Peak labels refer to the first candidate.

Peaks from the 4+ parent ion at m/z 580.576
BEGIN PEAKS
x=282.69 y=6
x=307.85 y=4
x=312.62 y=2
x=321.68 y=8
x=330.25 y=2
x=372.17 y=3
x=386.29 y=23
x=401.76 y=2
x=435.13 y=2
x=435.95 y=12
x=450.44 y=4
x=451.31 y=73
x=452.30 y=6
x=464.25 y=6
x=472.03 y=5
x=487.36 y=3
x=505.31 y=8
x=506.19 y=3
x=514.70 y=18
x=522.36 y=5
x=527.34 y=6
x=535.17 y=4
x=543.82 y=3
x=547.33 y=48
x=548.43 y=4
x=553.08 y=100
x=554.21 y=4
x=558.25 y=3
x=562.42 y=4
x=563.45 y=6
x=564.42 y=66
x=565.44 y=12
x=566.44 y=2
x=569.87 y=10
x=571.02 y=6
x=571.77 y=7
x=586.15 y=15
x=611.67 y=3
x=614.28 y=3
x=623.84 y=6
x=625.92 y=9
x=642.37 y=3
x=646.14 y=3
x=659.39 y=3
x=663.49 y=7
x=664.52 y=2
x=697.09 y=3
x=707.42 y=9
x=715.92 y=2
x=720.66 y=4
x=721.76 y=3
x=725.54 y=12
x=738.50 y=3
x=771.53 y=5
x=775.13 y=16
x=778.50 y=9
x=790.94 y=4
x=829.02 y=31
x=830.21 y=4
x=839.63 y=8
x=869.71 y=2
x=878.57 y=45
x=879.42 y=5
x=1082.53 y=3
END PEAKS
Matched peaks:
451.31: y1 +K[+304.2071]
564.42: y2 +I
663.49: y3 +V
778.50: y4 +D
725.54: y9 2+
775.13: y10 2+ +V
839.63: y11 2+ +E
505.31: b2 +[+304.2071]-LS
642.37: b3 +H
321.68: b3 2+
386.29: b4 2+ +E
435.95: b5 2+ +V
625.92: b8 2+ +GWH
707.42: b9 2+ +Y
514.70: b10 3+ +Q
829.02: b11 2+ +D
553.08: b11 3+
878.57: b12 2+ +V
586.15: b12 3+
487.36: b2-H2O
452.30: y1 isotope
506.19: b2 isotope
565.44: y2 isotope
664.52: y3 isotope
Sequence: [+304.2071]-LSHEVGWHYQDVIK[+304.2071] (prob. 0.99)
Mods: a TMTpro tag on the N-terminus and a TMTpro tag on K14; Molecular formula: C95[13C]14H165N23[15N]4O28; Theoretical neutral mass: 2318.2668 Da; Bond coverage: 10 of 13; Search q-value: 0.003; Source protein: Large ribosomal subunit protein uL13 (RpL13A, Q9VNE9); Location: 143-156; Taxon: Drosophila melanogaster; Observed mass: 2318.275 Da

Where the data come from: The sample under study is from Drosophila melanogaster. Recorded for this sample: material: larval brain; extract: streptavidin pull-down of biotinylated proteins. Enzymatic digestion was performed using trypsin. MS instrument: Orbitrap Fusion Lumos | fragmentation: CID. Fragment m/z values are accurate only to about 0.5.